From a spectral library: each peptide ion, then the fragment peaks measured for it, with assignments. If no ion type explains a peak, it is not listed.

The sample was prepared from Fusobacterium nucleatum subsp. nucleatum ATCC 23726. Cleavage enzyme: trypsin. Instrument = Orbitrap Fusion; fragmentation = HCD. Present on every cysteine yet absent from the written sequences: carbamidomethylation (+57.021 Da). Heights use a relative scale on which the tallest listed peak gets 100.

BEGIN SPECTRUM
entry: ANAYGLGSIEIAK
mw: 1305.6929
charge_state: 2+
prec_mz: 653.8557
mz,Rel. Int.,label
129.102,29.2,y1-H2O
130.086,13.0,y1-NH3
136.076,100.0,immonium Y
147.113,25.8,y1
158.093,8.4,a2
169.061,16.7,b2-NH3
186.088,83.9,b2
200.140,4.6,y2-H2O
201.124,5.4,y2-NH3
218.150,12.3,y2
228.135,11.2,internal GLG
240.098,5.5,b3-NH3
240.135,6.8,internal LGS-H2O
257.125,39.1,b3
258.145,4.9,internal LGS
292.130,5.7,internal AYG
331.235,12.5,y3
387.188,12.1,internal GSIE
460.278,13.3,y4
573.362,5.3,y5
660.394,3.8,y6
717.415,24.0,y7
830.500,7.5,y8
887.521,32.2,y9
1050.586,9.0,y10
1121.618,4.1,y11
END SPECTRUM
Conf.: very high

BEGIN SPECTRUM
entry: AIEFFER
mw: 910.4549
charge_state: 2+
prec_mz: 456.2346
mz,Rel. Int.,label
102.055,5.0,immonium E
112.087,3.0,immonium R-NH3
120.081,36.6,immonium F
157.134,100.0,a2
158.093,5.0,y1-NH3
175.119,45.4,y1
185.129,18.5,b2
215.139,8.2,internal IE-CO
243.134,5.5,internal IE
249.124,16.5,internal EF-CO
259.108,3.2,internal EF-H2O
267.150,5.1,internal FF-CO
277.119,20.1,internal EF
287.136,9.2,y2-NH3
295.145,3.4,internal FF
304.162,9.9,y2
406.177,3.0,internal EFF-H2O
424.188,2.5,internal EFF
434.204,10.3,y3-NH3
451.231,16.7,y3
581.273,2.9,y4-NH3
598.300,30.4,y4
709.332,12.9,y5-H2O
727.342,53.1,y5
840.426,1.9,y6
END SPECTRUM
Conf.: very high